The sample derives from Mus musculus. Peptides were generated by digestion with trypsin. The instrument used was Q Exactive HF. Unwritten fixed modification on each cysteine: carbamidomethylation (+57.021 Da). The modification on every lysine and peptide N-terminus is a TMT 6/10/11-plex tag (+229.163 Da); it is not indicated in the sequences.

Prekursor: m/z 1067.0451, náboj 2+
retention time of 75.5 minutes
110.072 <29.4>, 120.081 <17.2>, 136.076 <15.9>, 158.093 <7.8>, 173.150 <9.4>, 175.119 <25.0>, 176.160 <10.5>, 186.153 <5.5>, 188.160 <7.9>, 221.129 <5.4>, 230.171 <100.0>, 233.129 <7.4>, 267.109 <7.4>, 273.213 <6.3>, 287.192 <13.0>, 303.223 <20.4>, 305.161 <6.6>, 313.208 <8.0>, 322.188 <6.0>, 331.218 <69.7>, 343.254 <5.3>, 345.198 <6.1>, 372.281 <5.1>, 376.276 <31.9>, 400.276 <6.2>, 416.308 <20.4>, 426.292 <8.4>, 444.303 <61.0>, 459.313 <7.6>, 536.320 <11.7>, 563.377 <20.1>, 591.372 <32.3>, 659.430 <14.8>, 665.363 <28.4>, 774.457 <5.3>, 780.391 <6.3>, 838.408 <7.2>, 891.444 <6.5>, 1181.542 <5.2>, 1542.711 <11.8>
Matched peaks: 175.119 y1 | 322.188 y2 | 536.320 y4 | 665.363 y5 | 780.391 y6 | 1181.542 y10 | 1542.711 y13 | 331.218 b1 | 444.303 b2 | 591.372 b3 | 158.093 y1-NH3 | 305.161 y2-NH3 | 426.292 b2-H2O | 303.223 a1 | 416.308 a2 | 563.377 a3 | 120.081 F immonium | 136.076 Y immonium | 230.171 whole tag
Plausible peptides:
1. TLFPYTGTNEDELTFR (very high)
Calculated monoisotopic mass: 2132.0629 Da; Bond coverage: 9 of 15; Source protein: CD2-associated protein (Cd2ap, Q9JLQ0); Organism: Mus musculus; Residues whose order the peaks leave open: P4-T6, G7-E10, L13-T14